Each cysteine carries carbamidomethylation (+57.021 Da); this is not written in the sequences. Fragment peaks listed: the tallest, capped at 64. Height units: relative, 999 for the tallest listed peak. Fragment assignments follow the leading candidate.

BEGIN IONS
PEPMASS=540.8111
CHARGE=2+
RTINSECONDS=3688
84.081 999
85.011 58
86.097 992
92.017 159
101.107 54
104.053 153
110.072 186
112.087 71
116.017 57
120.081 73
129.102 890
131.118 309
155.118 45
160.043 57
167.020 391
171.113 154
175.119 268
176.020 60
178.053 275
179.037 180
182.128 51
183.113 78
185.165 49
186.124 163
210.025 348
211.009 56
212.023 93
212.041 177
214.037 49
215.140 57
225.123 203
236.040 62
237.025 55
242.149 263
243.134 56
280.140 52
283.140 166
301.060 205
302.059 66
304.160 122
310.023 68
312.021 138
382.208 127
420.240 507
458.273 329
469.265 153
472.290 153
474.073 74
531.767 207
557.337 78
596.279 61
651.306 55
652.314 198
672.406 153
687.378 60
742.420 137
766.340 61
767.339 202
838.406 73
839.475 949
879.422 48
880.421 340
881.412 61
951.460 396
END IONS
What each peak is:
  86.097 immonium L/I
  839.475 y8
  420.240 y8^2+
  458.273 y4
  175.119 y1
  242.149 b2
  225.123 b2-NH3
  283.140 internal QPG
  742.420 y7
  382.208 internal PGQV
  557.337 y5
  112.087 immonium R-NH3
Possible peptides:
* LQPGQVPSVR | 99%
Error: -1.0 ppm; Share of listed intensity explained: 33%; Bond coverage: 5 of 9

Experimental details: The specimen is from Pseudomonas aeruginosa PAO1. Recorded for this sample: strain: PAO1; material: cell lysate; medium: iron-starvation medium. The enzyme used for digestion was trypsin. Run on Q Exactive.